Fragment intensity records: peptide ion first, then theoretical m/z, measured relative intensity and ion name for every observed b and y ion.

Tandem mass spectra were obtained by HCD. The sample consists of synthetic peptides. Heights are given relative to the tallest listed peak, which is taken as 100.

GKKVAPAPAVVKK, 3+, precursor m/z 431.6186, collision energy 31
147.113 10 y1
186.124 9 b2
237.176 1 y4^2
242.666 2 b5^2
275.208 15 y2
291.192 12 b6^2
314.219 3 b3
321.221 100 y6^2
326.711 24 b7^2
356.739 1 y7^2
374.276 14 y3
375.237 9 b8^2
405.266 8 y8^2
410.756 4 b9^2
413.287 5 b4
440.784 3 y9^2
460.290 2 b10^2
473.345 20 y4
484.324 20 b5
490.319 1 y10^2
544.382 29 y5
554.366 6 y11^2
581.377 4 b6
641.434 60 y6
652.414 32 b7
712.472 6 y7
809.524 4 y8
820.504 2 b9
880.561 1 y9
919.572 1 b10
979.630 1 y10
1018.641 1 b11

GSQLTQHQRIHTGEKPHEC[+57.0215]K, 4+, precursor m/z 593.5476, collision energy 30
145.061 15 b2
273.119 9 b3
307.143 20 y2
335.652 16 y5^2
586.294 25 y14^3
662.662 100 y16^3
670.298 21 y5
689.016 19 b18^3
700.357 88 y17^3
743.043 41 y18^3
787.395 12 b14^2

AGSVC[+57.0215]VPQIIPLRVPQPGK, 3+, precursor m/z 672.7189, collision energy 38
129.066 10 b2
147.113 13 y1
204.134 9 y2
216.098 21 b3
301.187 62 y3
315.166 5 b4
496.306 8 y9^2
526.298 9 y5
552.848 4 y10^2
625.367 3 y6
721.946 34 y13^2
781.468 2 y7
991.605 100 y9
1104.689 27 y10
1217.773 22 y11
1345.831 4 y12
1442.884 16 y13

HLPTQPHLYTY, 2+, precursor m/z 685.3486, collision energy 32
182.081 4 y1
251.150 100 b2
283.129 6 y2
289.158 1 b5^2
337.685 1 b6^2
348.203 9 b3
406.214 24 b7^2
446.192 1 y3
449.251 2 b4
462.756 9 b8^2
544.288 4 b9^2
560.277 2 y9^2
577.309 7 b5
594.812 1 b10^2
616.819 1 y10^2
674.362 22 b6
696.335 3 y5
793.388 19 y6
811.421 4 b7
921.446 2 y7
924.505 1 b8
1022.494 1 y8
1087.568 1 b9
1119.547 20 y9
1232.631 1 y10

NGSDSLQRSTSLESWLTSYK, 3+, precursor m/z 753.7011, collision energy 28
147.113 38 y1
172.072 48 b2
259.104 14 b3
397.208 28 y3
498.256 58 y4
567.263 7 b11^2
611.340 39 y5
779.399 22 y13^2
797.419 34 y6
843.428 54 y14^2
884.451 97 y7
899.970 43 y15^2
943.486 84 y16^2
1001.000 100 y17^2
1013.494 60 y8
1044.516 94 y18^2
1073.027 42 y19^2
1126.578 11 y9
1213.610 36 y10

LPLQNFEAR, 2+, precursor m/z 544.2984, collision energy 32
175.119 29 y1
211.144 45 b2
246.156 20 y2
324.228 4 b3
375.199 6 y3
439.230 5 y7^2
487.756 100 y8^2
522.267 12 y4
636.310 32 y5
764.369 44 y6
877.453 45 y7
974.505 14 y8

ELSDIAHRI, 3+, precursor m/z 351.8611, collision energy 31
132.102 1 y1
213.135 10 y3^2
243.134 1 b2
248.653 12 y4^2
288.203 10 y2
305.195 7 y5^2
362.709 5 y6^2
406.225 12 y7^2
425.262 39 y3
496.299 100 y4
609.383 23 y5
724.410 7 y6
811.442 3 y7

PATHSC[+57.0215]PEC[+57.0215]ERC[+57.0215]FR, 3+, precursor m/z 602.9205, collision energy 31
169.097 19 b2
175.119 5 y1
270.145 9 b3
464.200 5 y6^2
577.247 24 y8^2
657.263 16 y9^2
700.779 100 y10^2
769.308 48 y11^2
819.832 47 y12^2
855.351 21 y13^2

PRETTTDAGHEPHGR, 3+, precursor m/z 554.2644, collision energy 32
175.119 5 y1
232.140 6 y2
366.680 17 y6^2
369.199 6 y3
401.190 6 b7^2
430.710 30 y8^2
466.252 100 y4
533.749 43 b10^2
589.271 7 y11^2
595.295 30 y5
598.271 50 b11^2
789.375 6 y7
801.374 35 b7
872.411 7 b8
929.432 36 b9

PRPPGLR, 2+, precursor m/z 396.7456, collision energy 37
175.119 70 y1
254.161 71 b2
270.169 22 y5^2
348.219 6 y6^2
442.277 34 y4
505.288 24 b5
539.330 100 y5
618.372 4 b6

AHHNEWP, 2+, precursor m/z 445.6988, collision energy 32
116.071 100 y1
209.103 13 b2
230.606 3 b4^2
295.128 10 b5^2
302.150 4 y2
346.162 16 b3
388.167 6 b6^2
460.205 9 b4
589.248 46 b5
775.327 9 b6